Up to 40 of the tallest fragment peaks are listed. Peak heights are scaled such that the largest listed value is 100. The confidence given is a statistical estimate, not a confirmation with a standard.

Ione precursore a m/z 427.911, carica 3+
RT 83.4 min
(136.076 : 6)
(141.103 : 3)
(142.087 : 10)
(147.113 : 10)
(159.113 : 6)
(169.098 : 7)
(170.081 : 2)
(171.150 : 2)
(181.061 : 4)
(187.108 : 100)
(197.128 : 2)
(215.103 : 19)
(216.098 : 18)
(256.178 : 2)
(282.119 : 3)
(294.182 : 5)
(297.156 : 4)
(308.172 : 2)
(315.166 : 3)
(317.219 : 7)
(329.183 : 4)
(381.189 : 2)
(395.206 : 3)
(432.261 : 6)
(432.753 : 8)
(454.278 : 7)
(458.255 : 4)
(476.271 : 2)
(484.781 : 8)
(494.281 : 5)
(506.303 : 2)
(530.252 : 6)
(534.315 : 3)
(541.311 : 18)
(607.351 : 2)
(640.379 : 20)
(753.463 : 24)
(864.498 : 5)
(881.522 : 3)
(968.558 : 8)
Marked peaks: 147.113 y1, 159.113 y3²⁺, 187.108 a2, 215.103 b2, 216.098 int. SQ, 282.119 int. SHG, 297.156 int. VSQ-H2O, 308.172 int. HGI, 315.166 int. VSQ, 317.219 y3, 329.183 int. SQL, 381.189 int. VSHG, 395.206 int. SHGI, 432.261 y8-H2O²⁺, 432.753 y8-NH3²⁺, 454.278 y4, 476.271 y9-NH3²⁺, 484.781 y9²⁺, 534.315 y10²⁺, 541.311 y5, 640.379 y6, 753.463 y7, 864.498 y8-NH3, 881.522 y8, 968.558 y9
Proposed peptide: DVVSQLVSHGIK
Probability: 99%
Mods: none; Monoisotopic mass: 1280.7089 Da; Observed mass: 1280.711 Da

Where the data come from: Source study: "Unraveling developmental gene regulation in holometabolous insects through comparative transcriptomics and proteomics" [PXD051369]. The sample material stems from Bombyx mori. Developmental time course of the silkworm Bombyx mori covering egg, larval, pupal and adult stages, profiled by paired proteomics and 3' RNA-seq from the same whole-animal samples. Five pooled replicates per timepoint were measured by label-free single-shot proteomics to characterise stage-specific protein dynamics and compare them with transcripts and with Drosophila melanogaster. The sample: material: whole animal; time: pupa, day 3 post-pupation; stage: pupa. Digestion enzyme: trypsin. The instrument in this experiment was Orbitrap Exploris 480; ions were fragmented by HCD.